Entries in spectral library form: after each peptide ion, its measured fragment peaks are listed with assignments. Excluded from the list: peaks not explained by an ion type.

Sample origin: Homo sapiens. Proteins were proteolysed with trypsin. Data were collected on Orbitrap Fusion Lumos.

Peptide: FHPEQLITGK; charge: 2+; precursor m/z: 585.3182
110.071 273 "Imm-H"
120.080 121 "Imm-F"
129.102 116 "y1-H2O"
130.086 62 "y1-NH3"
147.112 74 "y1"
199.106 47 "internal PE-CO"
204.134 56 "y2"
227.102 61 "internal PE"
257.139 261 "a2"
285.134 999 "b2"
305.182 125 "y3"
355.160 171 "internal PEQ"
418.268 79 "y4"
468.245 256 "internal PEQL"
511.784 159 "y9^2"
531.357 60 "y5"
581.331 130 "internal PEQLI"
659.403 64 "y6"
771.426 165 "y7-NH3"
885.502 929 "y8"
Confidence in the match: 99%